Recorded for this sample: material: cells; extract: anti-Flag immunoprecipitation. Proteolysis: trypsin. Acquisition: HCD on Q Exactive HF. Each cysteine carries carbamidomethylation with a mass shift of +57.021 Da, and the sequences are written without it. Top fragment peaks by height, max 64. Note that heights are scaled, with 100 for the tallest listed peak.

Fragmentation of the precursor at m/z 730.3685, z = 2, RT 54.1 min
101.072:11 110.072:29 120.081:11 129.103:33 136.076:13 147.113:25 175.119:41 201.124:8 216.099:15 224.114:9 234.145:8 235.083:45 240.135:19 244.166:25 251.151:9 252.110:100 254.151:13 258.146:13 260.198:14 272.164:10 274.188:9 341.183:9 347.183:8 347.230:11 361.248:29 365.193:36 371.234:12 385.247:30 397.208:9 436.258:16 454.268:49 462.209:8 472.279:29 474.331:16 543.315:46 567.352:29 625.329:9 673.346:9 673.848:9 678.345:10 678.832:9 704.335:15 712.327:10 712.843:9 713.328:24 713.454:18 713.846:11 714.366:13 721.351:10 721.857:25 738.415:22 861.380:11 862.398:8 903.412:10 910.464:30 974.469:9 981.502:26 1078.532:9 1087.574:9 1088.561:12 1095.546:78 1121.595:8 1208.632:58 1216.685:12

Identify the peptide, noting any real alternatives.
NHLNAGDITYSVR
Estimated confidence: 0.99
Other possibilities: n/a

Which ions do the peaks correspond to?
imm H = 110.07, imm Y = 136.08, y1 = 175.12, a2 = 224.11, b2-NH3 = 235.08, int. HL = 251.15, b2 = 252.11, y2 = 274.19, b3-H2O = 347.18, b3 = 365.19, b4-NH3 = 462.21, y5 = 625.33, y12++ = 673.35, y12++ isotope = 673.85, precursor-NH3++ = 721.86, y6 = 738.42, y8 = 910.46, y9 = 981.50, y10 = 1095.55, y11 = 1208.63

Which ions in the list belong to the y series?
y1, y2, y5, y6, y8, y9, y10, y11 and y12.

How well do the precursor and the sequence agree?
That is an error of +0.6 ppm, since the calculated m/z is 730.3680.

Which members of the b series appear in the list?
b2 and b3.

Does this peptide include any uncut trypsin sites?
There are none.